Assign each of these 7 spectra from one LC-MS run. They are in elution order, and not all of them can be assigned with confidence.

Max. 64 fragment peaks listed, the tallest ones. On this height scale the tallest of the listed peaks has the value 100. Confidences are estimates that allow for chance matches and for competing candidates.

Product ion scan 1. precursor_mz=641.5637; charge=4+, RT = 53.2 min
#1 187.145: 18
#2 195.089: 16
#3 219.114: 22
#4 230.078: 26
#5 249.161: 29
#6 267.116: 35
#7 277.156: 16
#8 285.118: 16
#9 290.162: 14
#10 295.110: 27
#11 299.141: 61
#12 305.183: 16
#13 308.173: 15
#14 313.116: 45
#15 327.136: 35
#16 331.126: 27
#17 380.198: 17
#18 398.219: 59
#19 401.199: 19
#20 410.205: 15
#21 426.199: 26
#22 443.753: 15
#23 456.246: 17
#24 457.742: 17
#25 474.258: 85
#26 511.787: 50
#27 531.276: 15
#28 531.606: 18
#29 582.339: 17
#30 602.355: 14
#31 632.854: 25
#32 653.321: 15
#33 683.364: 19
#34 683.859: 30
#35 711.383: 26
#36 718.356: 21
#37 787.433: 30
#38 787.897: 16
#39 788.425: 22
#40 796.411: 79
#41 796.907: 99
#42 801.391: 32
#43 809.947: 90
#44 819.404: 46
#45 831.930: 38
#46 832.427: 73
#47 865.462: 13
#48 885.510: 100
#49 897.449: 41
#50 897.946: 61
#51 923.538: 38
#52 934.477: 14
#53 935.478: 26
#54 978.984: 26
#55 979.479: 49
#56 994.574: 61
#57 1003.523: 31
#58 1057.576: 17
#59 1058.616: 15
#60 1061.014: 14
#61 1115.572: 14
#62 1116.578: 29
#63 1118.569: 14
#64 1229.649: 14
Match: N(+0.98)GGTLYYMAPEHLNDVNAKPTEK - very likely
Chemical formula: C112H171N29O38S
Species: Homo sapiens
Identified fragments:
#1 187.145: 18 [unknown]
#2 195.089: 16 [unknown]
#3 219.114: 22 [unknown]
#4 230.078: 26 [b3]
#5 249.161: 29 [unknown]
#6 267.116: 35 [unknown]
#7 277.156: 16 [unknown]
#8 285.118: 16 [unknown]
#9 290.162: 14 [unknown]
#10 295.110: 27 [unknown]
#11 299.141: 61 [unknown]
#12 305.183: 16 [unknown]
#13 308.173: 15 [unknown]
#14 313.116: 45 [b4-18]
#15 327.136: 35 [unknown]
#16 331.126: 27 [b4]
#17 380.198: 17 [internal EHL]
#18 398.219: 59 [unknown]
#19 401.199: 19 [unknown]
#20 410.205: 15 [unknown]
#21 426.199: 26 [b5-18]
#22 443.753: 15 [y8^2]
#23 456.246: 17 [y4-18]
#24 457.742: 17 [unknown]
#25 474.258: 85 [y4]
#26 511.787: 50 [unknown]
#27 531.276: 15 [y14^3]
#28 531.606: 18 [y14^3 iso1]
#29 582.339: 17 [unknown]
#30 602.355: 14 [y5]
#31 632.854: 25 [unknown]
#32 653.321: 15 [unknown]
#33 683.364: 19 [y12^2]
#34 683.859: 30 [unknown]
#35 711.383: 26 [unknown]
#36 718.356: 21 [unknown]
#37 787.433: 30 [y7]
#38 787.897: 16 [y14-17^2]
#39 788.425: 22 [unknown]
#40 796.411: 79 [y14^2]
#41 796.907: 99 [y14^2 iso1]
#42 801.391: 32 [unknown]
#43 809.947: 90 [unknown]
#44 819.404: 46 [unknown]
#45 831.930: 38 [y15^2]
#46 832.427: 73 [y15^2 iso1]
#47 865.462: 13 [unknown]
#48 885.510: 100 [unknown]
#49 897.449: 41 [y16^2]
#50 897.946: 61 [y16^2 iso1]
#51 923.538: 38 [unknown]
#52 934.477: 14 [unknown]
#53 935.478: 26 [unknown]
#54 978.984: 26 [y17^2]
#55 979.479: 49 [y17^2 iso1]
#56 994.574: 61 [unknown]
#57 1003.523: 31 [unknown]
#58 1057.576: 17 [unknown]
#59 1058.616: 15 [unknown]
#60 1061.014: 14 [unknown]
#61 1115.572: 14 [y10]
#62 1116.578: 29 [unknown]
#63 1118.569: 14 [unknown]
#64 1229.649: 14 [unknown]

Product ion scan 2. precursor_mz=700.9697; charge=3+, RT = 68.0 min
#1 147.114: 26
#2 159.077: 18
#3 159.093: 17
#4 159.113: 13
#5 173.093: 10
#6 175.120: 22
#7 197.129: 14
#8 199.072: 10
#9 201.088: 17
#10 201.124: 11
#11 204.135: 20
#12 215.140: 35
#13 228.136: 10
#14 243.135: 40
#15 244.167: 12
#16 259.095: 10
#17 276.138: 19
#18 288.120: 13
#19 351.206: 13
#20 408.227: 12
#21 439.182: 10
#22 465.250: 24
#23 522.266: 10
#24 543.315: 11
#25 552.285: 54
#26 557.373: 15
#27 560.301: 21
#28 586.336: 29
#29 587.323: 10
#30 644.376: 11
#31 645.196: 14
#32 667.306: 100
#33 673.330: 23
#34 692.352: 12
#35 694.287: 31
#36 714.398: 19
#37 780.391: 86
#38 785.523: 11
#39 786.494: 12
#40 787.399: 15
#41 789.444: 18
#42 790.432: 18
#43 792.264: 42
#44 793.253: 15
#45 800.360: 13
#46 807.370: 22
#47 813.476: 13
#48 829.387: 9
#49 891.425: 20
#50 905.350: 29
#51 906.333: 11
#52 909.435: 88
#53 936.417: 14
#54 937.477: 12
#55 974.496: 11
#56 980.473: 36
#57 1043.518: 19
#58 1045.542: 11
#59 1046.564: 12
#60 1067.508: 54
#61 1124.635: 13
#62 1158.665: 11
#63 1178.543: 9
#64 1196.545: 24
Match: M(+15.99)KS(+79.97)SDFLESAELDSGGFGK - likely; alternatively M(+15.99)KSS(+79.97)DFLESAELDSGGFGK - long shot
Same sequence; the site is what is uncertain.
Species: Homo sapiens
Identified fragments (best match):
#1 147.114: 26 [y1]
#2 159.077: 18 [internal SA]
#3 159.093: 17 [unknown]
#4 159.113: 13 [unknown]
#5 173.093: 10 [internal AE-28]
#6 175.120: 22 [unknown]
#7 197.129: 14 [unknown]
#8 199.072: 10 [unknown]
#9 201.088: 17 [internal AE]
#10 201.124: 11 [unknown]
#11 204.135: 20 [y2]
#12 215.140: 35 [internal LE-28]
#13 228.136: 10 [unknown]
#14 243.135: 40 [internal LE]
#15 244.167: 12 [unknown]
#16 259.095: 10 [unknown]
#17 276.138: 19 [b2]
#18 288.120: 13 [internal ESA]
#19 351.206: 13 [y3]
#20 408.227: 12 [y4]
#21 439.182: 10 [unknown]
#22 465.250: 24 [y5]
#23 522.266: 10 [unknown]
#24 543.315: 11 [unknown]
#25 552.285: 54 [y6]
#26 557.373: 15 [unknown]
#27 560.301: 21 [unknown]
#28 586.336: 29 [unknown]
#29 587.323: 10 [unknown]
#30 644.376: 11 [unknown]
#31 645.196: 14 [b5]
#32 667.306: 100 [y7]
#33 673.330: 23 [unknown]
#34 692.352: 12 [unknown]
#35 694.287: 31 [b6-98]
#36 714.398: 19 [unknown]
#37 780.391: 86 [y8]
#38 785.523: 11 [unknown]
#39 786.494: 12 [unknown]
#40 787.399: 15 [unknown]
#41 789.444: 18 [unknown]
#42 790.432: 18 [unknown]
#43 792.264: 42 [b6]
#44 793.253: 15 [unknown]
#45 800.360: 13 [unknown]
#46 807.370: 22 [b7-98]
#47 813.476: 13 [unknown]
#48 829.387: 9 [unknown]
#49 891.425: 20 [y9-18]
#50 905.350: 29 [b7]
#51 906.333: 11 [unknown]
#52 909.435: 88 [y9]
#53 936.417: 14 [b8-98]
#54 937.477: 12 [unknown]
#55 974.496: 11 [unknown]
#56 980.473: 36 [y10]
#57 1043.518: 19 [unknown]
#58 1045.542: 11 [unknown]
#59 1046.564: 12 [unknown]
#60 1067.508: 54 [y11]
#61 1124.635: 13 [unknown]
#62 1158.665: 11 [unknown]
#63 1178.543: 9 [y12-18]
#64 1196.545: 24 [y12]

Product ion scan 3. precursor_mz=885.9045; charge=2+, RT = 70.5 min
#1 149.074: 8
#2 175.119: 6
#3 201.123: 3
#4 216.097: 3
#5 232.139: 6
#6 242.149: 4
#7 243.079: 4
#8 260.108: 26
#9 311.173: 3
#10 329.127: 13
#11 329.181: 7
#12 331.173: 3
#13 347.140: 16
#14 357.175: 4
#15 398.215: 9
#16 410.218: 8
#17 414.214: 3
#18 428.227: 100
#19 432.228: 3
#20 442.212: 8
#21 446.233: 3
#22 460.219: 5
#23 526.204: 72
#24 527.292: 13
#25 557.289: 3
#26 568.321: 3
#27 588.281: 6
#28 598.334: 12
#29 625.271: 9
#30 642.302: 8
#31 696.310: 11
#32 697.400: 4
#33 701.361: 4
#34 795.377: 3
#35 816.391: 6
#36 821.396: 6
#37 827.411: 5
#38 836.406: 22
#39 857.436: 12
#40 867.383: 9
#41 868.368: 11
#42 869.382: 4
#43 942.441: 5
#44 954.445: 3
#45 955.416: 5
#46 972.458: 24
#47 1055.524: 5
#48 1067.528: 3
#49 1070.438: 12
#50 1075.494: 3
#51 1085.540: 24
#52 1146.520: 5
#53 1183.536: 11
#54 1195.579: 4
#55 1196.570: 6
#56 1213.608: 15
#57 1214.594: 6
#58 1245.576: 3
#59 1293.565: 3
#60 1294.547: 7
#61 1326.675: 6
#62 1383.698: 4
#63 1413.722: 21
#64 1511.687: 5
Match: MQSLQLDC(+57.02)VAVPSS(+79.97)R - likely; alternatively MQSLQLDC(+57.02)VAVPS(+79.97)SR - long shot
Same sequence; the site is what is uncertain.
Species: Homo sapiens
Identified fragments (best match):
#1 149.074: 8 [unknown]
#2 175.119: 6 [y1]
#3 201.123: 3 [internal SL]
#4 216.097: 3 [internal QS]
#5 232.139: 6 [unknown]
#6 242.149: 4 [internal LQ]
#7 243.079: 4 [b2-17]
#8 260.108: 26 [b2]
#9 311.173: 3 [internal QSL-18]
#10 329.127: 13 [b3-18]
#11 329.181: 7 [internal QSL]
#12 331.173: 3 [y3-98]
#13 347.140: 16 [b3]
#14 357.175: 4 [internal QLD]
#15 398.215: 9 [unknown]
#16 410.218: 8 [unknown]
#17 414.214: 3 [unknown]
#18 428.227: 100 [y4-98]
#19 432.228: 3 [a4]
#20 442.212: 8 [b4-18]
#21 446.233: 3 [unknown]
#22 460.219: 5 [b4]
#23 526.204: 72 [y4]
#24 527.292: 13 [y5-98]
#25 557.289: 3 [unknown]
#26 568.321: 3 [unknown]
#27 588.281: 6 [b5]
#28 598.334: 12 [y6-98]
#29 625.271: 9 [y5]
#30 642.302: 8 [unknown]
#31 696.310: 11 [y6]
#32 697.400: 4 [y7-98]
#33 701.361: 4 [b6]
#34 795.377: 3 [y7]
#35 816.391: 6 [b7]
#36 821.396: 6 [unknown]
#37 827.411: 5 [unknown]
#38 836.406: 22 [unknown]
#39 857.436: 12 [y8-98]
#40 867.383: 9 [unknown]
#41 868.368: 11 [unknown]
#42 869.382: 4 [unknown]
#43 942.441: 5 [unknown]
#44 954.445: 3 [unknown]
#45 955.416: 5 [y8]
#46 972.458: 24 [y9-98]
#47 1055.524: 5 [unknown]
#48 1067.528: 3 [unknown]
#49 1070.438: 12 [y9]
#50 1075.494: 3 [b9]
#51 1085.540: 24 [y10-98]
#52 1146.520: 5 [b10]
#53 1183.536: 11 [y10]
#54 1195.579: 4 [unknown]
#55 1196.570: 6 [unknown]
#56 1213.608: 15 [y11-98]
#57 1214.594: 6 [unknown]
#58 1245.576: 3 [b11]
#59 1293.565: 3 [y11-18]
#60 1294.547: 7 [y11-17]
#61 1326.675: 6 [y12-98]
#62 1383.698: 4 [unknown]
#63 1413.722: 21 [y13-98]
#64 1511.687: 5 [y13]

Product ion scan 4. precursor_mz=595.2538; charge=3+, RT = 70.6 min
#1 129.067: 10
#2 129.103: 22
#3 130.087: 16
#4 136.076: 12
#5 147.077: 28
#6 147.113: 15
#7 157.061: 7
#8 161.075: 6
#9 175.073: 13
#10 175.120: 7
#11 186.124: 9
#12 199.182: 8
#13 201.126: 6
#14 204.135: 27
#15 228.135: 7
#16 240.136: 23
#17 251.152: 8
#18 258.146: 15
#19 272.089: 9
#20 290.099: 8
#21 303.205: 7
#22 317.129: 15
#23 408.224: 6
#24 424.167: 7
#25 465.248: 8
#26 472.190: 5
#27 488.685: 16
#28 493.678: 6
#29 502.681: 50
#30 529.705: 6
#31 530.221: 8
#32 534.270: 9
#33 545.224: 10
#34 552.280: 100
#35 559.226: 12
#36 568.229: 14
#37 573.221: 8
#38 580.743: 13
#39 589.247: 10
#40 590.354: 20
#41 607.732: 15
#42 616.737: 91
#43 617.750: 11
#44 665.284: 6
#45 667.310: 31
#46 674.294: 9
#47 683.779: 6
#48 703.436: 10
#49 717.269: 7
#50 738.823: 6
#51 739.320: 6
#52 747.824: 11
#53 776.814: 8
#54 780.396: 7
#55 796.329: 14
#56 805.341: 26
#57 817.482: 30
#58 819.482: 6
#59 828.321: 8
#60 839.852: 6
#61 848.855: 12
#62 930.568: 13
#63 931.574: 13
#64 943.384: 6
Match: SSDFLESAELDSGGFGK, carrying a calcium ion in place of two protons (+37.947 Da) at an undetermined site - very likely
Species: Homo sapiens
Identified fragments:
#1 129.067: 10 [unknown]
#2 129.103: 22 [y1-18]
#3 130.087: 16 [y1-17]
#4 136.076: 12 [unknown]
#5 147.077: 28 [a2]
#6 147.113: 15 [y1]
#7 157.061: 7 [b2-18]
#8 161.075: 6 [unknown]
#9 175.073: 13 [b2]
#10 175.120: 7 [unknown]
#11 186.124: 9 [y2-18]
#12 199.182: 8 [unknown]
#13 201.126: 6 [unknown]
#14 204.135: 27 [y2]
#15 228.135: 7 [unknown]
#16 240.136: 23 [unknown]
#17 251.152: 8 [unknown]
#18 258.146: 15 [unknown]
#19 272.089: 9 [b3-18]
#20 290.099: 8 [b3]
#21 303.205: 7 [unknown]
#22 317.129: 15 [unknown]
#23 408.224: 6 [y4]
#24 424.167: 7 [unknown]
#25 465.248: 8 [y5]
#26 472.190: 5 [unknown]
#27 488.685: 16 [unknown]
#28 493.678: 6 [unknown]
#29 502.681: 50 [unknown]
#30 529.705: 6 [unknown]
#31 530.221: 8 [unknown]
#32 534.270: 9 [y6-18]
#33 545.224: 10 [unknown]
#34 552.280: 100 [y6]
#35 559.226: 12 [unknown]
#36 568.229: 14 [unknown]
#37 573.221: 8 [unknown]
#38 580.743: 13 [unknown]
#39 589.247: 10 [prec-18^3]
#40 590.354: 20 [unknown]
#41 607.732: 15 [unknown]
#42 616.737: 91 [unknown]
#43 617.750: 11 [y12^2]
#44 665.284: 6 [y13-18^2]
#45 667.310: 31 [y7]
#46 674.294: 9 [y13^2]
#47 683.779: 6 [unknown]
#48 703.436: 10 [unknown]
#49 717.269: 7 [unknown]
#50 738.823: 6 [y14-18^2]
#51 739.320: 6 [y14-17^2]
#52 747.824: 11 [y14^2]
#53 776.814: 8 [unknown]
#54 780.396: 7 [y8]
#55 796.329: 14 [y15-18^2]
#56 805.341: 26 [y15^2]
#57 817.482: 30 [unknown]
#58 819.482: 6 [unknown]
#59 828.321: 8 [unknown]
#60 839.852: 6 [y16-18^2]
#61 848.855: 12 [y16^2]
#62 930.568: 13 [unknown]
#63 931.574: 13 [unknown]
#64 943.384: 6 [unknown]

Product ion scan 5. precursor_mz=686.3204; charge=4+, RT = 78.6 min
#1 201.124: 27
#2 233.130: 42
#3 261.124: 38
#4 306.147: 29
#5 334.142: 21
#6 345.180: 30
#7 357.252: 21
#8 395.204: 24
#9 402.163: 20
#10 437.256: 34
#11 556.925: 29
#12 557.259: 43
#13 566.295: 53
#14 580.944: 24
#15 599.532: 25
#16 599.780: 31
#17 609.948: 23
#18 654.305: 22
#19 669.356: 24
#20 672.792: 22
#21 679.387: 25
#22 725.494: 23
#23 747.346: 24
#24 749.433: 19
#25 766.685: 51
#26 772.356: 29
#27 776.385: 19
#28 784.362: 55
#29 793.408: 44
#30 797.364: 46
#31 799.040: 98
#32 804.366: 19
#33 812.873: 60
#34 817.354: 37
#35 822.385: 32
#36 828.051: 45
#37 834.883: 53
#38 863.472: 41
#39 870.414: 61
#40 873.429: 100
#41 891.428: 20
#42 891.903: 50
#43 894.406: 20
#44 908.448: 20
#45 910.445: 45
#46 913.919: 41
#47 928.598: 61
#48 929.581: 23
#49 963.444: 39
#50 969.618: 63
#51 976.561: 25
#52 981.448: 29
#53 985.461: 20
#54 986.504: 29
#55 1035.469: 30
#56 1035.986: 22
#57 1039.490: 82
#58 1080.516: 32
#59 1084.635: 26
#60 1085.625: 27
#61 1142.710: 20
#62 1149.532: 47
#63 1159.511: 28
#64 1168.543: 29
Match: YPSPPMGSVSAPNLPTAEDNLEYVR + a calcium ion in place of two protons (+37.947 Da) (site open) - very likely
Species: Homo sapiens
Identified fragments:
#1 201.124: 27 [unknown]
#2 233.130: 42 [a2]
#3 261.124: 38 [b2]
#4 306.147: 29 [unknown]
#5 334.142: 21 [unknown]
#6 345.180: 30 [internal SVSA]
#7 357.252: 21 [unknown]
#8 395.204: 24 [unknown]
#9 402.163: 20 [unknown]
#10 437.256: 34 [y3]
#11 556.925: 29 [unknown]
#12 557.259: 43 [unknown]
#13 566.295: 53 [y4]
#14 580.944: 24 [unknown]
#15 599.532: 25 [y22^4]
#16 599.780: 31 [y22^4 iso1]
#17 609.948: 23 [unknown]
#18 654.305: 22 [unknown]
#19 669.356: 24 [unknown]
#20 672.792: 22 [y11^2]
#21 679.387: 25 [y5]
#22 725.494: 23 [unknown]
#23 747.346: 24 [unknown]
#24 749.433: 19 [unknown]
#25 766.685: 51 [unknown]
#26 772.356: 29 [unknown]
#27 776.385: 19 [y6-17]
#28 784.362: 55 [unknown]
#29 793.408: 44 [y6]
#30 797.364: 46 [unknown]
#31 799.040: 98 [unknown]
#32 804.366: 19 [unknown]
#33 812.873: 60 [unknown]
#34 817.354: 37 [b8]
#35 822.385: 32 [unknown]
#36 828.051: 45 [unknown]
#37 834.883: 53 [y14^2]
#38 863.472: 41 [unknown]
#39 870.414: 61 [y15^2]
#40 873.429: 100 [unknown]
#41 891.428: 20 [y7-17]
#42 891.903: 50 [unknown]
#43 894.406: 20 [unknown]
#44 908.448: 20 [y7]
#45 910.445: 45 [unknown]
#46 913.919: 41 [y16^2]
#47 928.598: 61 [unknown]
#48 929.581: 23 [unknown]
#49 963.444: 39 [y17^2]
#50 969.618: 63 [unknown]
#51 976.561: 25 [unknown]
#52 981.448: 29 [unknown]
#53 985.461: 20 [b10-18]
#54 986.504: 29 [unknown]
#55 1035.469: 30 [y19^2]
#56 1035.986: 22 [unknown]
#57 1039.490: 82 [unknown]
#58 1080.516: 32 [unknown]
#59 1084.635: 26 [unknown]
#60 1085.625: 27 [unknown]
#61 1142.710: 20 [unknown]
#62 1149.532: 47 [y21^2]
#63 1159.511: 28 [unknown]
#64 1168.543: 29 [unknown]

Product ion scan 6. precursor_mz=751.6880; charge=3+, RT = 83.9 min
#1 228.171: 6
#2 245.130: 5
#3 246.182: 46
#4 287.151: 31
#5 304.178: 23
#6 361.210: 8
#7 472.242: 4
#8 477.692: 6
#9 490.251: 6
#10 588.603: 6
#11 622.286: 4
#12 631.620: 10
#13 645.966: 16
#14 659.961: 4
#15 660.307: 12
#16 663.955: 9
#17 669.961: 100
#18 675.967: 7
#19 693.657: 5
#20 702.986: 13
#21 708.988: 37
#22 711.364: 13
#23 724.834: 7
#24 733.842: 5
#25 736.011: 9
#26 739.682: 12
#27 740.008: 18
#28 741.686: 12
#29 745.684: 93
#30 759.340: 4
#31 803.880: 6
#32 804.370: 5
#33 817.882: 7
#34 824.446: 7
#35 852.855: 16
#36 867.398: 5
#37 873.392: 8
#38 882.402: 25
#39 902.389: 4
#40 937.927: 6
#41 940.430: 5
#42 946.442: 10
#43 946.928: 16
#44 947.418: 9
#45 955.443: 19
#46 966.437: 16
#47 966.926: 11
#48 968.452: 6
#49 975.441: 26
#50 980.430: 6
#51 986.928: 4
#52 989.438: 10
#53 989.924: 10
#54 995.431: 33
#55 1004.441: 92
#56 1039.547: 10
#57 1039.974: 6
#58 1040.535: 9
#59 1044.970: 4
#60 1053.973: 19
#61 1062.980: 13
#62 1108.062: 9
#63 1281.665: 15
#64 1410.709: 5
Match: FRPFYLSQLEESVEEDVK plus a calcium ion in place of two protons (+37.947 Da), site not determined - very likely
Species: Homo sapiens
Identified fragments:
#1 228.171: 6 [y2-18]
#2 245.130: 5 [internal PF]
#3 246.182: 46 [y2]
#4 287.151: 31 [b2-17]
#5 304.178: 23 [b2]
#6 361.210: 8 [y3]
#7 472.242: 4 [y4-18]
#8 477.692: 6 [y8-18^2]
#9 490.251: 6 [y4]
#10 588.603: 6 [unknown]
#11 622.286: 4 [unknown]
#12 631.620: 10 [unknown]
#13 645.966: 16 [unknown]
#14 659.961: 4 [unknown]
#15 660.307: 12 [unknown]
#16 663.955: 9 [unknown]
#17 669.961: 100 [unknown]
#18 675.967: 7 [unknown]
#19 693.657: 5 [unknown]
#20 702.986: 13 [unknown]
#21 708.988: 37 [unknown]
#22 711.364: 13 [b5]
#23 724.834: 7 [b11^2]
#24 733.842: 5 [unknown]
#25 736.011: 9 [unknown]
#26 739.682: 12 [unknown]
#27 740.008: 18 [unknown]
#28 741.686: 12 [unknown]
#29 745.684: 93 [prec-18^3]
#30 759.340: 4 [b12-18^2]
#31 803.880: 6 [unknown]
#32 804.370: 5 [unknown]
#33 817.882: 7 [b13^2]
#34 824.446: 7 [b6]
#35 852.855: 16 [unknown]
#36 867.398: 5 [unknown]
#37 873.392: 8 [b14-18^2]
#38 882.402: 25 [b14^2]
#39 902.389: 4 [unknown]
#40 937.927: 6 [b15-18^2]
#41 940.430: 5 [unknown]
#42 946.442: 10 [unknown]
#43 946.928: 16 [b15^2]
#44 947.418: 9 [unknown]
#45 955.443: 19 [unknown]
#46 966.437: 16 [y16-18^2]
#47 966.926: 11 [y16-17^2]
#48 968.452: 6 [unknown]
#49 975.441: 26 [y16^2]
#50 980.430: 6 [unknown]
#51 986.928: 4 [unknown]
#52 989.438: 10 [unknown]
#53 989.924: 10 [unknown]
#54 995.431: 33 [b16-18^2]
#55 1004.441: 92 [b16^2]
#56 1039.547: 10 [b8]
#57 1039.974: 6 [unknown]
#58 1040.535: 9 [unknown]
#59 1044.970: 4 [b17-18^2]
#60 1053.973: 19 [b17^2]
#61 1062.980: 13 [unknown]
#62 1108.062: 9 [unknown]
#63 1281.665: 15 [b10]
#64 1410.709: 5 [unknown]

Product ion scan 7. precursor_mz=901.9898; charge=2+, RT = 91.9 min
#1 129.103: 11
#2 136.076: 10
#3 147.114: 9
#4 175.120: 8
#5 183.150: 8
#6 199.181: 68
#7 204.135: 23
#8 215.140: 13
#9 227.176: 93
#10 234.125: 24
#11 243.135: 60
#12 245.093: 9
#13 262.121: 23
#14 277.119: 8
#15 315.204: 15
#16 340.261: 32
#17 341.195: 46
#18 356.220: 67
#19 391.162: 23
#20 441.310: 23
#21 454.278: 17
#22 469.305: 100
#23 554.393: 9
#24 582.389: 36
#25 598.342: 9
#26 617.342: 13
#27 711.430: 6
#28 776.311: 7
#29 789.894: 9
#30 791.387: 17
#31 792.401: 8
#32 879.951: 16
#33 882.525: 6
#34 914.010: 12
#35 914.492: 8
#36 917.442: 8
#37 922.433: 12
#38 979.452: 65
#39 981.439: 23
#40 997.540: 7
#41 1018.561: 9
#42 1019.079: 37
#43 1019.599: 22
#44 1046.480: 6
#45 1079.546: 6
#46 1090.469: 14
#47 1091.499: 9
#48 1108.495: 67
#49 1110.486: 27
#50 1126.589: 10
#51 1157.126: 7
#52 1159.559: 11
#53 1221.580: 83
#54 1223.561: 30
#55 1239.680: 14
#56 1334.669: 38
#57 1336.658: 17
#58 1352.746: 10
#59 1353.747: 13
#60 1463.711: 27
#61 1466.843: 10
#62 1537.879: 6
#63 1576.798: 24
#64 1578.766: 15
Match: IILEIIEGMC(+71.04)YLHGK - very likely
Chemical formula: C82H135N19O22S2
Species: Homo sapiens
Identified fragments:
#1 129.103: 11 [y1-18]
#2 136.076: 10 [immonium Y]
#3 147.114: 9 [y1]
#4 175.120: 8 [unknown]
#5 183.150: 8 [unknown]
#6 199.181: 68 [a2]
#7 204.135: 23 [y2]
#8 215.140: 13 [internal LE-28]
#9 227.176: 93 [b2]
#10 234.125: 24 [unknown]
#11 243.135: 60 [internal LE]
#12 245.093: 9 [unknown]
#13 262.121: 23 [unknown]
#14 277.119: 8 [unknown]
#15 315.204: 15 [unknown]
#16 340.261: 32 [b3]
#17 341.195: 46 [y3]
#18 356.220: 67 [internal ILE]
#19 391.162: 23 [unknown]
#20 441.310: 23 [a4]
#21 454.278: 17 [y4]
#22 469.305: 100 [b4]
#23 554.393: 9 [a5]
#24 582.389: 36 [b5]
#25 598.342: 9 [unknown]
#26 617.342: 13 [y5]
#27 711.430: 6 [unknown]
#28 776.311: 7 [unknown]
#29 789.894: 9 [unknown]
#30 791.387: 17 [y6]
#31 792.401: 8 [unknown]
#32 879.951: 16 [unknown]
#33 882.525: 6 [unknown]
#34 914.010: 12 [unknown]
#35 914.492: 8 [unknown]
#36 917.442: 8 [unknown]
#37 922.433: 12 [y7]
#38 979.452: 65 [y8]
#39 981.439: 23 [unknown]
#40 997.540: 7 [unknown]
#41 1018.561: 9 [unknown]
#42 1019.079: 37 [unknown]
#43 1019.599: 22 [unknown]
#44 1046.480: 6 [unknown]
#45 1079.546: 6 [unknown]
#46 1090.469: 14 [unknown]
#47 1091.499: 9 [unknown]
#48 1108.495: 67 [y9]
#49 1110.486: 27 [unknown]
#50 1126.589: 10 [unknown]
#51 1157.126: 7 [unknown]
#52 1159.559: 11 [unknown]
#53 1221.580: 83 [y10]
#54 1223.561: 30 [unknown]
#55 1239.680: 14 [unknown]
#56 1334.669: 38 [y11]
#57 1336.658: 17 [unknown]
#58 1352.746: 10 [unknown]
#59 1353.747: 13 [unknown]
#60 1463.711: 27 [y12]
#61 1466.843: 10 [unknown]
#62 1537.879: 6 [unknown]
#63 1576.798: 24 [y13]
#64 1578.766: 15 [unknown]

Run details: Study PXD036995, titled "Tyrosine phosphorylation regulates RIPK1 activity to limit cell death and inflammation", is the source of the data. The sample comes from Homo sapiens. Recorded for this sample: strain: HEK293T; material: cells; genotype: overexpression of Flag-tagged human RIPK1; treatment: anti-Flag pull-down of Flag-RIPK1; extract: anti-Flag immunoprecipitate, in-gel tryptic digest. Proteolytic enzyme: trypsin. Instrument: Orbitrap Fusion (fragmentation by HCD).